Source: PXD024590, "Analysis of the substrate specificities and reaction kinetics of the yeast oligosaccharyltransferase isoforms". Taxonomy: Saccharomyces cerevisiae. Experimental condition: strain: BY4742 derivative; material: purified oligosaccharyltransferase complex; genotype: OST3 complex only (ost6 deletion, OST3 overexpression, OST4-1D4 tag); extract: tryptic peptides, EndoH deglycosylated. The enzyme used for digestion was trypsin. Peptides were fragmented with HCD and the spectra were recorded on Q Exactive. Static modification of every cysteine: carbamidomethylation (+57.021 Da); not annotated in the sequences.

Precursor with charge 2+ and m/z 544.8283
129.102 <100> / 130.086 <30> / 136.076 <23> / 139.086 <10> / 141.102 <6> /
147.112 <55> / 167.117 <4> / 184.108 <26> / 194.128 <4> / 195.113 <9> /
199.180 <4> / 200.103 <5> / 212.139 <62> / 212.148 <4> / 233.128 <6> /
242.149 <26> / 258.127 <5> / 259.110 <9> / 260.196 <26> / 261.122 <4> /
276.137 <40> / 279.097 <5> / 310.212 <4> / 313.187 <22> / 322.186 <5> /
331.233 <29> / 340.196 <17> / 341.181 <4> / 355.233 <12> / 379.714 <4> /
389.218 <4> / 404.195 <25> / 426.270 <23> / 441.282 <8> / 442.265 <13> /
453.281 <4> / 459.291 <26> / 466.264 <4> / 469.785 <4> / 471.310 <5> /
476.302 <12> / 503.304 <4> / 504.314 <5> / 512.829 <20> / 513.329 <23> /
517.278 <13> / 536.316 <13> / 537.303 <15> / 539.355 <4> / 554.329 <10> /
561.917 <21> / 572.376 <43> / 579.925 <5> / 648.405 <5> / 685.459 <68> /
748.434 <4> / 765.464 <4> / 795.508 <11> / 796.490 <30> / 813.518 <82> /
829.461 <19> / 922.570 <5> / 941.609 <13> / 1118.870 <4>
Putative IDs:
1. M[Oxidation]KQIIQAIK, probability 99%
Theoretical neutral mass: 1087.6424 Da; Error: -0.3 ppm; Bonds covered: 8 of 8; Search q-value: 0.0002; Source protein: Dolichyl-diphosphooligosaccharide--protein glycosyltransferase subunit 3 (OST3, P48439)
Fragment ions: y1-H2O (129.10) | y1-NH3 (130.09) | y1 (147.11) | internal-QA (200.10) | b2-CH4SO (212.14) | internal-QI (242.15) | b2-H2O (258.13) | b2-NH3 (259.11) | y2 (260.20) | b2 (276.14) | internal-IQA (313.19) | y3 (331.23) | b3-CH4SO (340.20) | internal-QII (355.23) | b6++ (379.71) | b3 (404.20) | internal-IIQA (426.27) | y4-H2O (441.28) | y4-NH3 (442.27) | b4-CH4SO (453.28) | y4 (459.29) | y8++ (471.31) | parent-CH4SO++ (512.83) | parent-CH4SO++ M+1 (513.33) | b4 (517.28) | parent-NH3++ (536.32) | y5 (572.38) | y6 (685.46) | b7-CH4SO (765.46) | y7-NH3 (796.49) | y7 (813.52) | b7 (829.46) | y8 (941.61)